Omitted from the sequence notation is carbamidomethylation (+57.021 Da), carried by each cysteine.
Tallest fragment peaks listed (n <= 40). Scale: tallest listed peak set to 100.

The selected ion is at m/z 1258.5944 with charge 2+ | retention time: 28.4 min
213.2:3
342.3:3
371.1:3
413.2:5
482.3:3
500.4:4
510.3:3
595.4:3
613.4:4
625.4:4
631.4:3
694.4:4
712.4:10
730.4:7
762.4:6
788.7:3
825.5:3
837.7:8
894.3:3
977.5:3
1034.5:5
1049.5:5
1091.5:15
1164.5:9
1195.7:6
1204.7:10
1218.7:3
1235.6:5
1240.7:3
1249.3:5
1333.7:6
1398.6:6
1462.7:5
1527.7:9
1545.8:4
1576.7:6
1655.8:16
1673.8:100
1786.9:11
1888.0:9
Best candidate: IVEASETLPNEELGGSQHDAYEK (0.99)
Calculated mass: 2515.1714 Da; Matched intensity: 75%; Bonds covered: 17 of 22; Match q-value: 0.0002; Precursor neutral mass: 2515.174 Da; Residues the ladder does not order: I1-V2, S16-Q17, A20-K23
Fragment assignments:
y15: 1673.8
y15-18: 1655.8
y10: 1091.5
y16: 1786.9
b7-18: 712.4
y11: 1204.7
y17: 1888.0
y15^2: 837.7
b7: 730.4
y14: 1576.7
y12: 1333.7
y6: 762.4
y9: 1034.5
b4: 413.2
y13: 1462.7
y5: 625.4
b5: 500.4
b3: 342.3
b5-18: 482.3
y8: 977.5
b2: 213.2
y4: 510.3
b8-18: 825.5

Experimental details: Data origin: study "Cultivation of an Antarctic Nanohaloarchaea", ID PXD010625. Sample details: run type: fraction series; organism: Candidatus Nanohaloarchaeum antarcticus with Halorubrum lacusprofundi (enrichment co-culture); material: cells (whole cell protein extract); extract: SDS-PAGE gel slice, in-gel trypsin digest; fraction: gel slice below 52 kDa. Proteolysis was carried out with trypsin. Instrument: Orbitrap Fusion Lumos. Low-resolution MS/MS; allow 0.5 m/z on fragment masses.